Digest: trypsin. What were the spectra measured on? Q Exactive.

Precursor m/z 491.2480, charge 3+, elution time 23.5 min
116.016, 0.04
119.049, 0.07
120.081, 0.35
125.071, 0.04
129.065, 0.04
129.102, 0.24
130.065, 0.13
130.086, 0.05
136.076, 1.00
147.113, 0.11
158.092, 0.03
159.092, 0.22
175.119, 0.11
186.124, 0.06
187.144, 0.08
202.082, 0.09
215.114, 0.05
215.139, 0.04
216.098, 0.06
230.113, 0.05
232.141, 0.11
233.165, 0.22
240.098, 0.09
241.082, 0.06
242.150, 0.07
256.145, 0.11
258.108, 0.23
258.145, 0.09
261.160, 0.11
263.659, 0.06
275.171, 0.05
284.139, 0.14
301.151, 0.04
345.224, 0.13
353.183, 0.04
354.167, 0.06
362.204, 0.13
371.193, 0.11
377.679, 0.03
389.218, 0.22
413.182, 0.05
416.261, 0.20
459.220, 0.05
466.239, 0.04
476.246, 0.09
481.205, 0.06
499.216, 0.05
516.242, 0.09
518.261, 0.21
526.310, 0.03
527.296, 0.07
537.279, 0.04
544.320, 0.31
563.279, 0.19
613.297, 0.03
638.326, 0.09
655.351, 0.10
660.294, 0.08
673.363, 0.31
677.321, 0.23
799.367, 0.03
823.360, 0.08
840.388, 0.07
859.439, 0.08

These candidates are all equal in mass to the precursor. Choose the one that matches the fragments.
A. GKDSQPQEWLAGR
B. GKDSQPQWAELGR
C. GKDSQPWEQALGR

GKDSQPWEQALGR (C). Matching the b and y ions to the spectrum gives 8 for A, 8 for B and 12 for C.

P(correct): 99%
Matched peaks: {"y6": 673.363, "y5": 544.320, "Imm-W": 159.092, "y4": 416.261, "y3": 345.224, "y1": 175.119, "y2": 232.141, "y6-H2O": 655.351, "b5": 516.242, "y7": 859.439, "ALG internal": 242.150, "y5-NH3": 527.296, "b2": 186.124, "y2-NH3": 215.114, "b5-NH3": 499.216, "KDSQ internal": 459.220, "PWE internal": 413.182, "b3": 301.151, "y1-NH3": 158.092, "b7": 799.367, "b6": 613.297}